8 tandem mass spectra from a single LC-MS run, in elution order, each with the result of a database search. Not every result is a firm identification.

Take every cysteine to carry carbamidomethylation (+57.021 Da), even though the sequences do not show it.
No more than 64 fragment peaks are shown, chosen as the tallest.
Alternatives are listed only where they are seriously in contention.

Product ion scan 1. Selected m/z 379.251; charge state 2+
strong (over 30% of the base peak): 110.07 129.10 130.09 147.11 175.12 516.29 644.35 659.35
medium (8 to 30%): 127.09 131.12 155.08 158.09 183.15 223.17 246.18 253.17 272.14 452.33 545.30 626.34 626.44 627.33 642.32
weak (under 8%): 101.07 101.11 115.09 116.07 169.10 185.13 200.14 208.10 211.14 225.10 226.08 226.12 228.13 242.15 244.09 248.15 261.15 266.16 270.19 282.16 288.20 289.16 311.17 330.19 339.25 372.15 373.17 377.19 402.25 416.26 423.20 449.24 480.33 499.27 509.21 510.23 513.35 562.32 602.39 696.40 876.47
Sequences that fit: no confident match

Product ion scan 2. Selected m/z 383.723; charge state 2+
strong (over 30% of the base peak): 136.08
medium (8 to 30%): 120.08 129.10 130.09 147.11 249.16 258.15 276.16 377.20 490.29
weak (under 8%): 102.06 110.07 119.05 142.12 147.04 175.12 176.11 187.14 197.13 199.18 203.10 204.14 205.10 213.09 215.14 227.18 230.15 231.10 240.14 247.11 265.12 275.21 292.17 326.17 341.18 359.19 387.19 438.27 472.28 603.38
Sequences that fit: no reliable match

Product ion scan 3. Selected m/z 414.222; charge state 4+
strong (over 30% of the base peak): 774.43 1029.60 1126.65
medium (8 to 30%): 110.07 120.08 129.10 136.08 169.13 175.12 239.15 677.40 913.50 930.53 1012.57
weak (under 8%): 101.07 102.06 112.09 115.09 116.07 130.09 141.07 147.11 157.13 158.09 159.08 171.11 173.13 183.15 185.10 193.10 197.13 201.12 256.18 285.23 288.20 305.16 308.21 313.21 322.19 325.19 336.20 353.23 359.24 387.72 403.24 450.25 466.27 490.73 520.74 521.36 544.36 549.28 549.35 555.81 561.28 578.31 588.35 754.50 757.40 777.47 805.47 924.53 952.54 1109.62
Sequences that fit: no confident match
Several fragments fit a peptide of similar m/z: IPVRPVQQFR (3+, m/z 413.92): y1 175.12, y2 322.19, y3 450.25, y4 578.31, y6 774.43, y7 930.53, y8 1029.60, y9 1126.65

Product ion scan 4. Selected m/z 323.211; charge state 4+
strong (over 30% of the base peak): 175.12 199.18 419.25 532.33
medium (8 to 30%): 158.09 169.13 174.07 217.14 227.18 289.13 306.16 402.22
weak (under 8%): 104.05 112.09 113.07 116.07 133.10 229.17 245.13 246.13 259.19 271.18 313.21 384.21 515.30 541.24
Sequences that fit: no reliable match

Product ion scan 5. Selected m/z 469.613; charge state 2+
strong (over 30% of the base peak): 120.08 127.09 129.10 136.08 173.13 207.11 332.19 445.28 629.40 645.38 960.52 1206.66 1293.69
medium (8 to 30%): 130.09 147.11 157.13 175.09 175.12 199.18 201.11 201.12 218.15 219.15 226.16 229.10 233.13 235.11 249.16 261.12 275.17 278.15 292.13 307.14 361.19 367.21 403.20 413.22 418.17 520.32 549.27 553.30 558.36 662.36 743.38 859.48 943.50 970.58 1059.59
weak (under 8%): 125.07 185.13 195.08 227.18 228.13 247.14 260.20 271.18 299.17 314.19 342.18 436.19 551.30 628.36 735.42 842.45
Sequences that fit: unknown
Several fragments fit a peptide of similar m/z: NPPKPMIAIIGGAK (3+, m/z 469.61): y1 147.11, y2 218.15, y3 275.17, y4 332.19, y5 445.28, y6 558.36, y7 629.40, y10 970.58

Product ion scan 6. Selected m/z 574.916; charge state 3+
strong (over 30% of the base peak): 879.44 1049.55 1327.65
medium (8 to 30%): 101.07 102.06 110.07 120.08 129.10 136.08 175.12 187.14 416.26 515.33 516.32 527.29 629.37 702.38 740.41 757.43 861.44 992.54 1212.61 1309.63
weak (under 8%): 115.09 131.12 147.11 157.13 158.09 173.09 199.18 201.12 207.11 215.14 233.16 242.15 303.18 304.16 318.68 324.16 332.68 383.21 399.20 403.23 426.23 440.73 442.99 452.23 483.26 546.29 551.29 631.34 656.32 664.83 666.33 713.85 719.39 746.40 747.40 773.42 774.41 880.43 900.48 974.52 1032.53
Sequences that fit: no reliable match
Several fragments fit a peptide of similar m/z: TLAQTPPELAADIVER (3+, m/z 575.32): y1 175.12, b2 215.14, y2 304.16, y3 403.23, y4 516.32, y5 631.34, y6 702.38, y7 773.42

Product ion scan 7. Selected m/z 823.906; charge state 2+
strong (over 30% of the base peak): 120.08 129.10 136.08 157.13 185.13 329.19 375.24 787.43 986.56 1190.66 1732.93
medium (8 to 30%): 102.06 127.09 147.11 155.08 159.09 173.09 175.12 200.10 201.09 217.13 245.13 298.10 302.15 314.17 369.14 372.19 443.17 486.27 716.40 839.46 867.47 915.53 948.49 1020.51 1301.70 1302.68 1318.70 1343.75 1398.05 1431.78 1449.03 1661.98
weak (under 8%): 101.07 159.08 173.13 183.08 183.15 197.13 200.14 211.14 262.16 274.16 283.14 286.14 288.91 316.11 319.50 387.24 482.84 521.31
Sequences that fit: not identified
Several fragments fit a peptide of similar m/z: LAEADAYGPFLQGFAKPLSDLSR (3+, m/z 822.76): y1 175.12, b2 185.13, b3 314.17, y3 375.24, y7 787.43, y8 915.53, y9 986.56, y11 1190.66, y16 1732.93

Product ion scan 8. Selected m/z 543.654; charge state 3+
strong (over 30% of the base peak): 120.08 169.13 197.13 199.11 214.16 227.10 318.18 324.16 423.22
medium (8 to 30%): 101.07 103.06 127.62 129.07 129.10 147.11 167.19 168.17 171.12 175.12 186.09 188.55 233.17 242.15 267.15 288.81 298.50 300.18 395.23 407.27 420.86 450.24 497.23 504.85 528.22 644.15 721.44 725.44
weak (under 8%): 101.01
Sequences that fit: no reliable match

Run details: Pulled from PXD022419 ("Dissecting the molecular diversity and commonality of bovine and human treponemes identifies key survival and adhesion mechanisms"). Sample conditions: material: cell pellet. Proteolysis was carried out with trypsin. Run on Q Exactive.